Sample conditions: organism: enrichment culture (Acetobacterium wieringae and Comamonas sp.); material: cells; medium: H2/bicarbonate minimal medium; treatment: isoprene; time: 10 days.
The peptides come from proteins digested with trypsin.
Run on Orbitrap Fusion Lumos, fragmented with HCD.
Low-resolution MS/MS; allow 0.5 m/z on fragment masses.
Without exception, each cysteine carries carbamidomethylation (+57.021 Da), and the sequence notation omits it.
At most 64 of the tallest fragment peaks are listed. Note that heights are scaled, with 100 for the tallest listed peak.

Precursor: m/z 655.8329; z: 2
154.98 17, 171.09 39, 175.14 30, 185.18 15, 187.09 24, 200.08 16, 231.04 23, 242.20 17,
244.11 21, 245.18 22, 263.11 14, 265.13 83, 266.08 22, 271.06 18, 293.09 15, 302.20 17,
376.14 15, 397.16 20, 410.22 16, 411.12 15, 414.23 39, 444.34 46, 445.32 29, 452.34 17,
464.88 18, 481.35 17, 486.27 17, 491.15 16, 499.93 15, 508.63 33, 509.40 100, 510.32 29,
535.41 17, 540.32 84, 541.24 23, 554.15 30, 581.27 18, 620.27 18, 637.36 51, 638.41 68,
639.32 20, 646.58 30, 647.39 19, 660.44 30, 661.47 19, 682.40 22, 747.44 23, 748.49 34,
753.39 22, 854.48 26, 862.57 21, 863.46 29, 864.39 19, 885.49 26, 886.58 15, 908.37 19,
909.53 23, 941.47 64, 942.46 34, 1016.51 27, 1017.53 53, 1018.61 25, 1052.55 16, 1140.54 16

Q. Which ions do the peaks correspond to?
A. 452.34 y4 | 581.27 y5 | 682.40 y6 | 753.39 y7 | 854.48 y8 | 941.47 y9 | 535.41 y10++ | 1140.54 y11 | 171.09 b2 | 242.20 b3 | 200.08 y2-H2O | 1052.55 y10-NH3 | 540.32 b6-H2O | 646.58 p-H2O++ | 942.46 y9 isotope

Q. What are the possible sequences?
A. VAAQSTATEFSAK
Confidence: firm, 99%
Could also be: n/a